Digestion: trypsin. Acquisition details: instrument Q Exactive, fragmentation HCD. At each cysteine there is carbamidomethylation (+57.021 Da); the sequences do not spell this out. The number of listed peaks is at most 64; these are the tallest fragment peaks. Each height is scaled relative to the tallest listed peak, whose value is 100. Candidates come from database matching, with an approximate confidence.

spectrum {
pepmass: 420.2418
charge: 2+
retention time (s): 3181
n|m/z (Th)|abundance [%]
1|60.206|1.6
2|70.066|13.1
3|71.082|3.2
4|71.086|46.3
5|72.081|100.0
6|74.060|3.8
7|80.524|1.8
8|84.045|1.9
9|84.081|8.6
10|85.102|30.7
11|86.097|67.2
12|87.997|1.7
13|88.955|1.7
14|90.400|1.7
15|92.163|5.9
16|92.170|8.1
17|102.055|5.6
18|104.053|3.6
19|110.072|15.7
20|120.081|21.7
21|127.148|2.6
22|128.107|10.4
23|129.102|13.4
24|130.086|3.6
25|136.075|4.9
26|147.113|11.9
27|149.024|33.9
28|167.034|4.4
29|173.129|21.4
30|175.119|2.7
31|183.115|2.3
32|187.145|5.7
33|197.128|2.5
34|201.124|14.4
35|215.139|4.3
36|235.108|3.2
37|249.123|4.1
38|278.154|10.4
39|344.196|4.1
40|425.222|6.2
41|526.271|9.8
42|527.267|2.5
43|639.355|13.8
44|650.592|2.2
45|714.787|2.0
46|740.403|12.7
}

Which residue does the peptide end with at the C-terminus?
The residue is lysine (K).

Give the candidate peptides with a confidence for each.
VTITFMK
P(correct): 99%

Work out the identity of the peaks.
72.081 [immonium V] | 74.060 [immonium T] | 84.081 [immonium K-NH3] | 86.097 [immonium L/I] | 104.053 [immonium M] | 120.081 [immonium F] | 129.102 [y1-H2O] | 130.086 [y1-NH3] | 147.113 [y1] | 173.129 [a2] | 183.115 [b2-H2O] | 187.145 [int. TI-CO] | 197.128 [int. TI-H2O] | 201.124 [b2] | 215.139 [int. TI] | 249.123 [int. TF] | 278.154 [y2] | 425.222 [y3] | 526.271 [y4] | 639.355 [y5] | 740.403 [y6]

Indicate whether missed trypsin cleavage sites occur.
No.